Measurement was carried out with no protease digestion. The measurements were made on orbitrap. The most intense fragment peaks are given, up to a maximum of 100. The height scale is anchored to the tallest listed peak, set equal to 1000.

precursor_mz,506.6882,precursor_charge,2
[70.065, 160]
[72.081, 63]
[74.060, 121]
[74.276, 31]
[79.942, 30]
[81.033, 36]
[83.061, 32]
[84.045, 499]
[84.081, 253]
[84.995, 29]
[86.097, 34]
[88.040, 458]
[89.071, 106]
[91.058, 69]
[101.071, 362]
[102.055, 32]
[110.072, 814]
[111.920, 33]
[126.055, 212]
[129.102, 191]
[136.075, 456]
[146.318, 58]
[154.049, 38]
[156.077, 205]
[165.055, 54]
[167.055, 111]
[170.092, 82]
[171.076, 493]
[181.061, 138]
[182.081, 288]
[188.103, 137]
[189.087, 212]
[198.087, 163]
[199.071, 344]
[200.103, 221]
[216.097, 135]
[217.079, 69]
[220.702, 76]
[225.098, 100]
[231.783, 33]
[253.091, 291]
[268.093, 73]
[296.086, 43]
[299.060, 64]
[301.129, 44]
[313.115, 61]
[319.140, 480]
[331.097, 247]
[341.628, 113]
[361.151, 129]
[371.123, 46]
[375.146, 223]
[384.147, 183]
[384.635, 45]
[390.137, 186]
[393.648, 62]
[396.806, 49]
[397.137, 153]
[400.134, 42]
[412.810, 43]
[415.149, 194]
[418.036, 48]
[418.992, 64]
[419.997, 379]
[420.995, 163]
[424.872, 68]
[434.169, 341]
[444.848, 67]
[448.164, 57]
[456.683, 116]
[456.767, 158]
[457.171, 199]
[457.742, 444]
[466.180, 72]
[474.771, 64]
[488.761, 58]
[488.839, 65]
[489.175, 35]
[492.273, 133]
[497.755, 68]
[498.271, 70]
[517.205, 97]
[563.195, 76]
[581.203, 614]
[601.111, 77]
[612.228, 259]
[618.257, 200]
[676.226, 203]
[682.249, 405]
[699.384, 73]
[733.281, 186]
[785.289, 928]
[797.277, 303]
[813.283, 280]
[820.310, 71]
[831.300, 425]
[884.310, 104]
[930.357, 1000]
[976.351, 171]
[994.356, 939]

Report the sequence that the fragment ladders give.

With a charge of 2+, the precursor at m/z 506.6882 amounts to 1011.362 Da as a neutral molecule.

From the C-terminus, the y series, with water plus one proton (19.018) as its origin:
y1 182.081: +163.063 = Y
y2 319.140: +137.059 = H
y3 434.169: +115.029 = D
y4 581.203: +147.034 = M(+15.99)
y5 682.249: +101.046 = T
y6 797.277: +115.028 = D
y7 884.310: +87.033 = S
From the last y ion to the whole peptide (MH+): 128.06 = Q

The b series goes from the N-terminus, and its starting value is a proton (1.007):
b2 216.097: +215.090 = possibly N + T, or Q + S
b? 831.300: +615.203 = a gap of unknown composition
(MH+ - H2O) less the final b ion: 163.06 = Y

QSDTM(+15.99)DHY matches; calculated mass 1011.360 Da.

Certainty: very high
What each peak is:
74.060: T immonium
84.045: Q-NH3 immonium
88.040: D immonium
101.071: a1
110.072: H immonium
136.075: Y immonium
182.081: y1
188.103: a2
198.087: b2-H2O
199.071: b2-NH3
216.097: b2
301.129: y2-H2O
313.115: b3-H2O
319.140: y2
341.628: y5 2+
390.137: y6-H2O 2+
415.149: b4-NH3
434.169: y3
517.205: y4-CH4SO
563.195: y4-H2O
581.203: y4
618.257: y5-CH4SO
676.226: b6-H2O
682.249: y5
733.281: y6-CH4SO
797.277: y6
813.283: b7-H2O
820.310: y7-CH4SO
831.300: b7
884.310: y7